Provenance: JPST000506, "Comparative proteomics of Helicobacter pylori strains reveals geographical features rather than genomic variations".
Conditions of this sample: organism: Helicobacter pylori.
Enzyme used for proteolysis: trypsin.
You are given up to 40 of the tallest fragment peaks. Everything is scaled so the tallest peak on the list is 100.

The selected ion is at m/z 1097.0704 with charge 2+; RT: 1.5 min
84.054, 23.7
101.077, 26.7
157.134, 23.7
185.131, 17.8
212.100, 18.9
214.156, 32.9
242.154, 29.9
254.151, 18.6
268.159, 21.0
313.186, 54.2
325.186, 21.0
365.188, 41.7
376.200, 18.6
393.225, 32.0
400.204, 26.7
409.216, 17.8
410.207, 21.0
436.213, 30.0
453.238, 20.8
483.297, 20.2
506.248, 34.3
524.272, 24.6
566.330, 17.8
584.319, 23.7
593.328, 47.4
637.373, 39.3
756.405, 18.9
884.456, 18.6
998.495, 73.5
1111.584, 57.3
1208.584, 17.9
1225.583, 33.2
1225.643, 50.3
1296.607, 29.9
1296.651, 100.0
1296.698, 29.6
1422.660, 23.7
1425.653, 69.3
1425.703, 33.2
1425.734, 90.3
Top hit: AIQLGTAIEANINQYSIFAR
Match confidence: low, 50%
Not ruled out: AIQLGTAIEANINQYSLFAR (low, 50%)
The sequence fits with Ile and with Leu.
Ion assignments under the best match: 1296.651: y11, 998.495: y8, 1111.584: y9, 313.186: b3, 1225.643: y10, 637.373: b7-18, 1425.703: y12, 393.225: y3, 157.134: a2, 483.297: b5, 756.405: y6, 376.200: y3-17, 884.456: y7, 1208.584: y10-17, 185.131: b2, 566.330: b6-18